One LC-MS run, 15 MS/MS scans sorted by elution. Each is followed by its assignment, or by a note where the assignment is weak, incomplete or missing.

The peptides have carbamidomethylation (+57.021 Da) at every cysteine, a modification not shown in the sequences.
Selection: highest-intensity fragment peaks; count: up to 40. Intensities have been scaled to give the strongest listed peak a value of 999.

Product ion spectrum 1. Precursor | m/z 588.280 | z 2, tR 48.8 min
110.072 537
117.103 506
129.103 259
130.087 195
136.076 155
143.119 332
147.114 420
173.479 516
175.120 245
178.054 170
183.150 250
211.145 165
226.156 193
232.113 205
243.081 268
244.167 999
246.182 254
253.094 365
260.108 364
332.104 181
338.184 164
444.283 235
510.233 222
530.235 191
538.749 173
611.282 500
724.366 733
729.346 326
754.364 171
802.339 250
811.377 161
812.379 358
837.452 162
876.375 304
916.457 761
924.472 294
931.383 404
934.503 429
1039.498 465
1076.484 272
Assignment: VCGNWDSLPK
P(correct): 99%
Mods: only the fixed ones; Calculated mass: 1174.5441 Da; Explained intensity: 34%; Protein match: Glutamate synthase domain-containing protein (DVU_0671, Q72EA7); Position in protein: 437-446
Ions assigned:
y1-H2O: 129.103
y1-NH3: 130.087
y1: 147.114
y2-H2O: 226.156
a2: 232.113
y2: 244.167
b2: 260.108
internal CGN: 332.104
y4: 444.283
y9-NH3²⁺: 530.235
y9²⁺: 538.749
y8: 916.457
y9: 1076.484
Likely co-fragmented peptide: HDGLTYDEVK [z=2] - y2 246.182, b2 253.094, y6 754.364, b7 802.339, y8 924.472, b8 931.383, y9 1039.498

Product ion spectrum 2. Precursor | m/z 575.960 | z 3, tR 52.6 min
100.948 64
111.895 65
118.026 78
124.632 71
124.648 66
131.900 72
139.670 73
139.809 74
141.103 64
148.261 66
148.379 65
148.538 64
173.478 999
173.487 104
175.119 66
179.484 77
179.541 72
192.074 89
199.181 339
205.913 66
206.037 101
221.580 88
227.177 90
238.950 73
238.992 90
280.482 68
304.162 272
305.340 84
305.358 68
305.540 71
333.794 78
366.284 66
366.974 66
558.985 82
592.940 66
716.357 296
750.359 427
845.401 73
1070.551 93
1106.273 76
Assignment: LIGEENPKEPLSDER
P(correct): 90%
Mods: none; Calculated mass: 1724.8581 Da; Explained intensity: 33%; Protein match: RNA polymerase sigma-54 factor (rpoN, Q72BK7); Position in protein: 425-439
Ions assigned:
y1: 175.119
a2: 199.181
b2: 227.177
y2: 304.162
y6: 716.357
y13²⁺: 750.359
y7: 845.401
y9: 1070.551

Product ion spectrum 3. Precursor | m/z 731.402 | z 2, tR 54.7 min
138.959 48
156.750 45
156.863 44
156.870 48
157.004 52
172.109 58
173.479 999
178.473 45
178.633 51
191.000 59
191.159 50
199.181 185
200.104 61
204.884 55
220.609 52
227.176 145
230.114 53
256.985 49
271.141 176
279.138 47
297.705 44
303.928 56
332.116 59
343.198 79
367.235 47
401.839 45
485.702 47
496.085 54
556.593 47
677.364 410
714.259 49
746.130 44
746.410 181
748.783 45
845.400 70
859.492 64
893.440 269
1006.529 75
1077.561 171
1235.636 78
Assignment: LLSAAITDPAYQAK
P(correct): 90%
Mods: none; Calculated mass: 1460.7875 Da; Explained intensity: 36%; Protein match: HMGL-like domain protein (DVU_0398, Q72F17); Position in protein: 511-524
Ions assigned:
a2: 199.181
b2: 227.176
internal SAA: 230.114
internal LSAA: 343.198
b4-H2O: 367.235
y6: 677.364
y8: 893.440
y9: 1006.529
y10: 1077.561
y12: 1235.636

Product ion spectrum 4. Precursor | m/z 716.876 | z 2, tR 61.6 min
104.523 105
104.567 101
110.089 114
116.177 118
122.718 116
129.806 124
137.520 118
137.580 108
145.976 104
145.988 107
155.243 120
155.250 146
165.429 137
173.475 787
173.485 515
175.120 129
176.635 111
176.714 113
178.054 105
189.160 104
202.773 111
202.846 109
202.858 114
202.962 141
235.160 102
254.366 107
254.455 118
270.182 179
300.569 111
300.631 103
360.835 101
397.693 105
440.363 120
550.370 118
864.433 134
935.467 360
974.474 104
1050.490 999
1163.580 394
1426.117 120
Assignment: LGVIDAESMQTIR
P(correct): 90%
Mods: none; Calculated mass: 1431.7392 Da; Explained intensity: 31%; Protein match: Adenylosuccinate lyase (purB, Q727B3); Position in protein: 37-49
Ions assigned:
y1: 175.120
b3: 270.182
y7: 864.433
y8: 935.467
y9: 1050.490
y10: 1163.580

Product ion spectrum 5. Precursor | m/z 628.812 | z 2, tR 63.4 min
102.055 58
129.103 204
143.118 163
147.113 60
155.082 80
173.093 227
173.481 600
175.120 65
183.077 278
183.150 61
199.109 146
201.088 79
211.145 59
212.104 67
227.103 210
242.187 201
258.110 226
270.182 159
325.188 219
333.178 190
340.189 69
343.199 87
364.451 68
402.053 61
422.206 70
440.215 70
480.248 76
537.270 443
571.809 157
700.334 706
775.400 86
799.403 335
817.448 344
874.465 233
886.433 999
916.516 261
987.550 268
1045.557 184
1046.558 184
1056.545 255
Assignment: EAGLSVYGFGEK
P(correct): 99%
Mods: none; Calculated mass: 1255.6085 Da; Explained intensity: 51%; Protein match: HTH OST-type domain-containing protein (DVU_0091, Q72FX2); Position in protein: 109-120
Ions assigned:
a1: 102.055
y1-H2O: 129.103
y1: 147.113
a2: 173.093
b2-H2O: 183.077
b2: 201.088
b3: 258.110
y3: 333.178
b5-H2O: 440.215
y4: 480.248
y5: 537.270
y6: 700.334
y7: 799.403
y8: 886.433
y10: 1056.545

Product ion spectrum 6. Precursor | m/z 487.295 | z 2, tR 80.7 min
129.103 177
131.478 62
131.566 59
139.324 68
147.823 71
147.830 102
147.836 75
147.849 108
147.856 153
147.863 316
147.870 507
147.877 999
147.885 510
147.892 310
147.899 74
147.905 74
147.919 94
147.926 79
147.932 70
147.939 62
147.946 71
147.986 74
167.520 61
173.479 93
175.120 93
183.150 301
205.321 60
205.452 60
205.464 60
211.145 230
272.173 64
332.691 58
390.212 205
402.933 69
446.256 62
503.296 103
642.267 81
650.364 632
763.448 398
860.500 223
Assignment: IPLFIGSAR
P(correct): 99%
Mods: none; Calculated mass: 972.5757 Da; Explained intensity: 31%; Protein match: Fructose-1,6-bisphosphatase class 1 (fbp, Q72AZ9); Position in protein: 315-323
Ions assigned:
y1: 175.120
a2: 183.150
b2: 211.145
y4: 390.212
y5: 503.296
y6: 650.364
y7: 763.448
y8: 860.500

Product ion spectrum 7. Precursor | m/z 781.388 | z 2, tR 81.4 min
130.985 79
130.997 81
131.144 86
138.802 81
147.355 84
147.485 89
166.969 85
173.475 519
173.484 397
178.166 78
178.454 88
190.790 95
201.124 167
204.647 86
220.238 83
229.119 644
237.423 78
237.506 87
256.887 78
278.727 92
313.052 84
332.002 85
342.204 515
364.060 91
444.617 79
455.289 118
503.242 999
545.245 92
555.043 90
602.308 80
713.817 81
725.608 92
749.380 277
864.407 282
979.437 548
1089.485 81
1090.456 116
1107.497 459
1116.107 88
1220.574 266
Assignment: DLLLQDDFVPACR
P(correct): 99%
Mods: only the fixed ones; Calculated mass: 1560.7606 Da; Explained intensity: 60%; Protein match: Glutamine-dependent NAD(+) synthetase (nadE, Q72BM5); Position in protein: 51-63
Ions assigned:
a2: 201.124
b2: 229.119
b3: 342.204
b4: 455.289
y4: 503.242
y9-H2O²⁺: 545.245
y5: 602.308
y6: 749.380
y7: 864.407
y8: 979.437
y9-H2O: 1089.485
y9: 1107.497
y10: 1220.574

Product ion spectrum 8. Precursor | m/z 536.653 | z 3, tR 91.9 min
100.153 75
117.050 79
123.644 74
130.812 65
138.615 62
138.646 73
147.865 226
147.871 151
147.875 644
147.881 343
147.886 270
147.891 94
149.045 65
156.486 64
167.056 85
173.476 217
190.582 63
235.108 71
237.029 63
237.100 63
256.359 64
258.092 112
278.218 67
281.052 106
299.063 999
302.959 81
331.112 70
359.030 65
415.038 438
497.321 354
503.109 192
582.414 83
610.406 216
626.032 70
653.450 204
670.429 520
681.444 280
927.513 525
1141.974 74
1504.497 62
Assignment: RVLQLAPCPVTVVR
P(correct): 90%
Mods: only the fixed ones; Calculated mass: 1606.9341 Da; Explained intensity: 29%; Protein match: Universal stress protein family (DVU_0893, Q72DN6); Position in protein: 147-160
Ions assigned:
b4: 497.321
a5: 582.414
b5: 610.406
a6: 653.450
y6: 670.429
b6: 681.444
y8: 927.513

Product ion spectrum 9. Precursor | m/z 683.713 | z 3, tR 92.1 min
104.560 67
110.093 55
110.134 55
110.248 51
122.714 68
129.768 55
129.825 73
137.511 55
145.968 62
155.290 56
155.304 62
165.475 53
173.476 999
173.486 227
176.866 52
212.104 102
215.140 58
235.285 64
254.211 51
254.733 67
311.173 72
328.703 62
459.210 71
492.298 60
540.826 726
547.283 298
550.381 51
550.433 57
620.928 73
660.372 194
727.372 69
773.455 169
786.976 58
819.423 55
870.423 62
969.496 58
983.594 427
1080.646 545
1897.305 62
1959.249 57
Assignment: IETDISPNVPPLLIGDVTR
P(correct): 90%
Mods: none; Calculated mass: 2048.1154 Da; Explained intensity: 51%; Protein match: Sensory/regulatory protein RpfC (DVU_3045, Q726R1); Position in protein: 668-686
Ions assigned:
internal PN: 212.104
a2: 215.140
internal PNV: 311.173
b4: 459.210
y9²⁺: 492.298
y10²⁺: 540.826
y5: 547.283
y6: 660.372
y7: 773.455
b8: 870.423
b9: 969.496
y9: 983.594
y10: 1080.646

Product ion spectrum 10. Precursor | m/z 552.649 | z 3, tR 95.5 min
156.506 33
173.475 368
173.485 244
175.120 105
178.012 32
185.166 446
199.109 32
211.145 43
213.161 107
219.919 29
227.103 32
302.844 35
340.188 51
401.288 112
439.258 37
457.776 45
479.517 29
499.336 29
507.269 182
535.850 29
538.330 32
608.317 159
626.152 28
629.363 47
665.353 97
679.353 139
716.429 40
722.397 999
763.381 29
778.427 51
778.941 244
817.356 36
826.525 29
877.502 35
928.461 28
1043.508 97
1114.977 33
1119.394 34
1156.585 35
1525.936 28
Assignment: VIGEITEERLDILR
P(correct): 90%
Mods: none; Calculated mass: 1654.9254 Da; Explained intensity: 50%; Protein match: GMP synthase [glutamine-hydrolyzing] (guaA, Q72D86); Position in protein: 402-415
Ions assigned:
y1: 175.120
a2: 185.166
b2: 213.161
y3: 401.288
y7²⁺: 457.776
y10²⁺: 629.363
y12²⁺: 722.397
y13²⁺: 778.941
Likely co-fragmented peptide: VLPEPLEVVATGGFAR [z=3] - b4 439.258, y5 507.269, y6 608.317, y7 679.353, y8 778.427, b8 877.502

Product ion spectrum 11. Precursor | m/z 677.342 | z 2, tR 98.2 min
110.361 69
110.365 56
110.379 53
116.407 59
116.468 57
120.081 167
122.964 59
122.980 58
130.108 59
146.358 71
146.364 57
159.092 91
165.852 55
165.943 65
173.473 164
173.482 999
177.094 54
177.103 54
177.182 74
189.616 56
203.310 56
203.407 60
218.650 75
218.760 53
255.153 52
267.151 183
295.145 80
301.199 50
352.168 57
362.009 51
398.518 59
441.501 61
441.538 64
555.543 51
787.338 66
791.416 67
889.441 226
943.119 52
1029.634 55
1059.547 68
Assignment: FFGLGADGTVGANK
P(correct): 60%
Ions assigned:
imm F: 120.081
a2: 267.151
b2: 295.145
b3: 352.168
y10: 889.441
y12: 1059.547

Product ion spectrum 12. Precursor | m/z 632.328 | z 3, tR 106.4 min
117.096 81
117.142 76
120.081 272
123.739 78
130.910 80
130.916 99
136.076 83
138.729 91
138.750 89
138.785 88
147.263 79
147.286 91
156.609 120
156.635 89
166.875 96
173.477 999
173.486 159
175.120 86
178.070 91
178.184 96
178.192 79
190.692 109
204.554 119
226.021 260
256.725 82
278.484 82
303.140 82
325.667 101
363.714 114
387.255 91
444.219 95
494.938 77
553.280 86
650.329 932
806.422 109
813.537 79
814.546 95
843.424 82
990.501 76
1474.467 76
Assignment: LFDEIGPAFVGVPGGYTR
P(correct): 90%
Mods: none; Calculated mass: 1893.9625 Da; Explained intensity: 32%; Protein match: Large ribosomal subunit protein bL17 (rplQ, Q72CF3); Position in protein: 79-96
Ions assigned:
imm F: 120.081
imm Y: 136.076
y1: 175.120
y6²⁺: 325.667
y5: 553.280
y6: 650.329
y8: 806.422
b8: 843.424
b9: 990.501

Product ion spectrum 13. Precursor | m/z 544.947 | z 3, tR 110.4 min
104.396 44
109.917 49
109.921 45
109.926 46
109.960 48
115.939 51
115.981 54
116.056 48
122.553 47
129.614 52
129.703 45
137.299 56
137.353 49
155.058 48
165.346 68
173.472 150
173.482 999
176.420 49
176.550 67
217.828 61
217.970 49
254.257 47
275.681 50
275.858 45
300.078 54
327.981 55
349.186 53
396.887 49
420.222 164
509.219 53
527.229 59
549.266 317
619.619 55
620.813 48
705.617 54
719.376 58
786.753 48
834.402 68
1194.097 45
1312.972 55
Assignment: EAAIVMLADAVEASSR
P(correct): 90%
Mods: none; Calculated mass: 1631.8189 Da; Explained intensity: 19%; Protein match: HDIG domain protein (DVU_1882, Q72AV8); Position in protein: 606-621
Ions assigned:
y3: 349.186
y4: 420.222
y5: 549.266
y7: 719.376
y8: 834.402

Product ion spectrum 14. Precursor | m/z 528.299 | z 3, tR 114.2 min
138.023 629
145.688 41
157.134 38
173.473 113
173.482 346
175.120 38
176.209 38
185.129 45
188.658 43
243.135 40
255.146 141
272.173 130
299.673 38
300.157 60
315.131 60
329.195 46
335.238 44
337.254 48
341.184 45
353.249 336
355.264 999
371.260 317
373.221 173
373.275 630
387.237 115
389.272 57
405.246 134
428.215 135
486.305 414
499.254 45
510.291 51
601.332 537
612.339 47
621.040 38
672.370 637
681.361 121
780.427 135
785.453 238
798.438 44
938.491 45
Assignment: LGEQIASVLADLTPR
P(correct): 99%
Mods: none; Calculated mass: 1581.8726 Da; Explained intensity: 40%; Protein match: RNA polymerase sigma factor SigA (rpoD, Q72B50); Position in protein: 517-531
Ions assigned:
y1: 175.120
y2-NH3: 255.146
y2: 272.173
b3: 300.157
internal GEQ: 315.131
y3: 373.221
b4: 428.215
y4: 486.305
y5: 601.332
b6: 612.339
y6: 672.370
b7-H2O: 681.361
b8-H2O: 780.427
y7: 785.453
b8: 798.438

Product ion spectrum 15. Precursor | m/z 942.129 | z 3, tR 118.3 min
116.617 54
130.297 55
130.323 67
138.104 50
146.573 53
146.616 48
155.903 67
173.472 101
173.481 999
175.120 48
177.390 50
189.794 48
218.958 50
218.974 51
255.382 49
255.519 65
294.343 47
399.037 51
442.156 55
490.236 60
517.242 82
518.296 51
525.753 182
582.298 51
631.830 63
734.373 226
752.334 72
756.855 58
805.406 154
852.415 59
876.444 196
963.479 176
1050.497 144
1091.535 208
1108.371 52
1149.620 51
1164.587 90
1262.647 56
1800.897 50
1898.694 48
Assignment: TAHDAAGQVQAIVAAAEEQSAASEEITR
P(correct): 90%
Mods: none; Calculated mass: 2823.3635 Da; Explained intensity: 44%; Protein match: Methyl-accepting chemotaxis protein, putative (DVU_3035, Q726S1); Position in protein: 479-506
Ions assigned:
b3-H2O²⁺: 146.573
y1: 175.120
b10²⁺: 490.236
b11-NH3²⁺: 517.242
y4: 518.296
b11²⁺: 525.753
b12²⁺: 582.298
b13²⁺: 631.830
y6: 734.373
b8: 752.334
y7: 805.406
y8: 876.444
y9: 963.479
b11: 1050.497
y10: 1091.535
b13: 1262.647

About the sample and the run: The sample was obtained from Nitratidesulfovibrio vulgaris str. Hildenborough. Protease: trypsin. The mass spectrometer used was Orbitrap Fusion, with HCD as the fragmentation method.